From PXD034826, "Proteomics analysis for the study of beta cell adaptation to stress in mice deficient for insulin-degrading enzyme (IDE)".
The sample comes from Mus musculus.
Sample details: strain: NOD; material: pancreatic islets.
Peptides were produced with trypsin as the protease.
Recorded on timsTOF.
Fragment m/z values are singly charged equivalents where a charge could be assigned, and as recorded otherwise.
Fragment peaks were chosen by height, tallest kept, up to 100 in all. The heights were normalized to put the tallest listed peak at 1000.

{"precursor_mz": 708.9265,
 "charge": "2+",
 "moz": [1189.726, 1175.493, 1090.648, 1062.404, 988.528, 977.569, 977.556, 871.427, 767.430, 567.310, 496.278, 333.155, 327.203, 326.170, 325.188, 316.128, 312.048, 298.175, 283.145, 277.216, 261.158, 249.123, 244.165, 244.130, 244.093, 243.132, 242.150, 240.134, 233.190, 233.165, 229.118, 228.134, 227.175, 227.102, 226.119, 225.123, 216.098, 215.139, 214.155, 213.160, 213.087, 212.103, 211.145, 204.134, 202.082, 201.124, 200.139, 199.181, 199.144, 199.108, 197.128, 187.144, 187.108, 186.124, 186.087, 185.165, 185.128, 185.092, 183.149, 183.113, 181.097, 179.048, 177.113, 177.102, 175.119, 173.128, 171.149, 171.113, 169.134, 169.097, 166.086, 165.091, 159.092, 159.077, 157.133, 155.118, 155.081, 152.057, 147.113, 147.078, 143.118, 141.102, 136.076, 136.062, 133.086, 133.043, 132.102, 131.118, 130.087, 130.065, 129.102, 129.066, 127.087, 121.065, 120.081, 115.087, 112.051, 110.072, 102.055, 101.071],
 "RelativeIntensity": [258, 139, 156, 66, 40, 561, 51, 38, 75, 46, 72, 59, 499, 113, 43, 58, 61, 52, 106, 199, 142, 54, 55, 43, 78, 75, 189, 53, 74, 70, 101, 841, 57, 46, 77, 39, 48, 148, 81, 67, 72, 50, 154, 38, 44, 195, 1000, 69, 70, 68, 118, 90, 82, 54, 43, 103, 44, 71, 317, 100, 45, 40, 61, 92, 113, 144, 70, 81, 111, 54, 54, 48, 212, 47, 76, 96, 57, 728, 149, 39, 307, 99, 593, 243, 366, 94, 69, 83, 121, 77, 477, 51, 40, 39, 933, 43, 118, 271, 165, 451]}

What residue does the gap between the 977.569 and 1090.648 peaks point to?
The residue mass of leucine or isoleucine (L/I) is 113.084, which matches the gap of 113.079.

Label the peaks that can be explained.
147.113 is y1 +K, 496.278 is y4 +TTF, 567.310 is y5 +A, 767.430 is y7 +SL, 977.569 is y9 +PI, 1090.648 is y10 +L, 1189.726 is y11 +V, 129.066 is b1 +[Carbamidomethyl]-A, 228.134 is b2 +V, 327.203 is b3 +V, 129.102 is y1-H2O, 130.087 is y1-NH3, 101.071 is a1, 200.139 is a2, 298.175 is PIS internal, 120.081 is imm(F)

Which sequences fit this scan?
  [Carbamidomethyl]-AVVLPISLATTFK (fairly confident, 85%)
  something unlisted (doubtful, 15%)

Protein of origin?
Cystathionine gamma-lyase (Cth, Q8VCN5), residues 35 to 47.

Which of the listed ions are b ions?
b1, b2 and b3.

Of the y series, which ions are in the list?
y1, y4, y5, y7, y9, y10 and y11.